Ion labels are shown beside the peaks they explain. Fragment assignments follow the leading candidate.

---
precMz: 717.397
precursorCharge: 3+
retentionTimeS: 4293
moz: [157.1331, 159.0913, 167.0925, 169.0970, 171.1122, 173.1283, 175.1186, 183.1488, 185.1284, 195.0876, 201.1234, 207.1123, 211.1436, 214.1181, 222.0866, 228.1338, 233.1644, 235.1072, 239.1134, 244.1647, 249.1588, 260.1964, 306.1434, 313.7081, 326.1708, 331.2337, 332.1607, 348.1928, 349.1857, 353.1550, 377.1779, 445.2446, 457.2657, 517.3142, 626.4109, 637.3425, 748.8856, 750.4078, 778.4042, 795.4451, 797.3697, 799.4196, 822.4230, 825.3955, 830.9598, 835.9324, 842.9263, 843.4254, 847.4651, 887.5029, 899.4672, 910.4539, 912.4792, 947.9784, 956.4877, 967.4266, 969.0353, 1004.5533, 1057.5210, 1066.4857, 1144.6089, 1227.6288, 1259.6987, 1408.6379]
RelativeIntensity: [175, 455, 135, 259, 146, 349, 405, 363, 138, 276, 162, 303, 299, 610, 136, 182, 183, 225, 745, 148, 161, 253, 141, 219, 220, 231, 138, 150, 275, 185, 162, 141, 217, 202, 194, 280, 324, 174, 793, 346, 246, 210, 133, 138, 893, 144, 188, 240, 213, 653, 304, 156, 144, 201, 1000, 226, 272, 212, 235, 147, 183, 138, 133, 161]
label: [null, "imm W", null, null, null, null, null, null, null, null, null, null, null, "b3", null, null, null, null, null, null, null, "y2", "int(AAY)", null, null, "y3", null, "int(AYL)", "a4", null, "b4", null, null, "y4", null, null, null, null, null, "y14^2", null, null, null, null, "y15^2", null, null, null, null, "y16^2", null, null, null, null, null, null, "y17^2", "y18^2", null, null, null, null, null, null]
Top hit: AAAYLASSRPTAVNLFWALK [fairly high, 90%]
Modified residues: none
Elemental formula: C101H156N26O26
Calculated monoisotopic mass: 2149.1684 Da
Bonds covered: 8 of 19
Observed mass: 2149.169 Da
Order not fixed by the main ion series: S7-F16, L19-K20
Probable second peptide in the scan: LAPIDFPTAGIFLC(cam)GAGHAPK, 3+, precursor 718.38. Ions: 185.13 [b2], 244.16 [y2], 637.34 [y7], 797.37 [y8], 910.45 [y9], 1057.52 [y10], 1227.63 [y12]

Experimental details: Taxon: Moorella thermoacetica ATCC 39073. Sample conditions: strain: ATCC 39073; material: spores; treatment: sporulation at 55 °C; medium: meat liver agar; extract: total spore protein extract. enzyme=trypsin. How were the spectra acquired? On Exactive Plus, using HCD.